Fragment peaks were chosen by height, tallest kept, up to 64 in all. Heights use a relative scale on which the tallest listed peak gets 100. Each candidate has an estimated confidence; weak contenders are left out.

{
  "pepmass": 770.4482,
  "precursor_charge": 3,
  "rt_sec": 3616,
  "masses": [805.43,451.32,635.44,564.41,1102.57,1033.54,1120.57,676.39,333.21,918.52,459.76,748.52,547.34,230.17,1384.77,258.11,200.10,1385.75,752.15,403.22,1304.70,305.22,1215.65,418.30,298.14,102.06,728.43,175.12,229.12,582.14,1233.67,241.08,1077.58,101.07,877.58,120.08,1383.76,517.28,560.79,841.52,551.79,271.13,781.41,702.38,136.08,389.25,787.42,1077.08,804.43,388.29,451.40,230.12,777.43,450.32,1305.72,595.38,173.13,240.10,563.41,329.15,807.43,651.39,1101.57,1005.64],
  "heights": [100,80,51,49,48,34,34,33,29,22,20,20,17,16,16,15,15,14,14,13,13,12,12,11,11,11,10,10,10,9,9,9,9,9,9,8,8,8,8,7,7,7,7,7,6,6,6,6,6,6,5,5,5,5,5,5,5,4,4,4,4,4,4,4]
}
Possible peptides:
1) [TMTpro]-LEEEIDSLAQELALK[TMTpro] 0.99
Modifications: a TMTpro tag on the N-terminus and a TMTpro tag on K15
Monoisotopic mass: 2308.3023 Da
Bonds covered: 12 of 14
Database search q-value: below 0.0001
Organism: Mus musculus
Observed mass: 2308.323 Da
Peak identities:
mz,ion
101.07,imm Q
102.06,imm E
200.10,internal AQ
229.12,internal ID
230.12,internal QE-CO
240.10,internal QE-H2O
258.11,internal QE
305.22,whole tag
329.15,internal AQE
418.30,b1
451.32,y1
547.34,b2
564.41,y2
595.38,y8++
635.44,y3
676.39,b3
748.52,y4
777.43,a4
787.42,b4-H2O
805.43,b4
918.52,b5
1005.64,y6
1033.54,b6
1102.57,b7-H2O
1120.57,b7
1215.65,b8-H2O
1304.70,b9

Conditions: The sample comes from Mus musculus. Conditions of this sample: material: medial prefrontal cortex. The proteins underwent trypsin digestion. Tandem mass spectra were obtained on Orbitrap Fusion Lumos.